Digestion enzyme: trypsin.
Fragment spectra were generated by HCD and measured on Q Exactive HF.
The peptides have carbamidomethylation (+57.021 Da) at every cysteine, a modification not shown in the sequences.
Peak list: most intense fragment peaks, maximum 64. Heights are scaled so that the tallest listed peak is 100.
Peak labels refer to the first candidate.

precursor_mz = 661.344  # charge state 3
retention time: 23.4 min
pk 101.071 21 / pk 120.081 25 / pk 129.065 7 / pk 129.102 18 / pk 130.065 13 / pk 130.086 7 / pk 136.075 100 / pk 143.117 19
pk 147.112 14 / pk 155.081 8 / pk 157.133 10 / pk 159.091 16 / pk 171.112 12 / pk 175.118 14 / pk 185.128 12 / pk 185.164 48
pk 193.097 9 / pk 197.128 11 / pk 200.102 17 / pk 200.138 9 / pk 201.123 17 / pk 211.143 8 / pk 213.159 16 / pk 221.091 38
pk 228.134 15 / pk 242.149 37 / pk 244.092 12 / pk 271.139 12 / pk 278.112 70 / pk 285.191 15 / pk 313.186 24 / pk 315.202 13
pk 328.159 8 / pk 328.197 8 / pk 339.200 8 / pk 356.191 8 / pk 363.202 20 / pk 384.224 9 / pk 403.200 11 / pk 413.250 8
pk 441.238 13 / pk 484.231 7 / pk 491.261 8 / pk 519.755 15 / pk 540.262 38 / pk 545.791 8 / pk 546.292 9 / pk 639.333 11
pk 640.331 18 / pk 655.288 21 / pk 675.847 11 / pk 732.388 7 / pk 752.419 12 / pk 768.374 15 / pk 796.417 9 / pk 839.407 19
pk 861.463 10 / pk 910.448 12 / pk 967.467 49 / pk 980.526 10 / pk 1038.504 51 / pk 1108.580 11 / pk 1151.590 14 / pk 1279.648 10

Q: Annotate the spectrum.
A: 101.071 internal GA-CO | 129.065 internal GA | 136.075 imm Y | 143.117 internal GL-CO | 157.133 internal AL-CO | 171.112 internal GL | 175.118 y_1 | 185.128 internal AL | 193.097 a_2 | 200.102 internal AGA | 221.091 b_2 | 228.134 internal GGL | 242.149 internal LGA | 271.139 internal AGAA | 278.112 b_3 | 313.186 internal GALA | 403.200 y_3 | 519.755 y_10^2+ | 540.262 y_4 | 640.331 y_13^2+ | 655.288 y_5 | 675.847 y_14^2+ | 732.388 y_15^2+ | 768.374 y_6 | 796.417 y_17^2+ | 839.407 y_7 | 910.448 y_8 | 967.467 y_9 | 1038.504 y_10 | 1151.590 y_11 | 1279.648 y_13

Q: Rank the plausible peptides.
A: YGGLGALAGAIAGAAIDHNNR - 0.99

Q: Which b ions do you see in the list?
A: b2 and b3.

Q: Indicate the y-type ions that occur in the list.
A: y1, y3, y4, y5, y6, y7, y8, y9, y10, y11, y13, y14, y15 and y17.

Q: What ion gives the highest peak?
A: At m/z 136.075: imm Y, corresponding to the immonium ion of tyrosine.

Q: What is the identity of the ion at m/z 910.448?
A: Identity of m/z 910.448: y_8 - the last 8 residues (AAIDHNNR), charge 1+.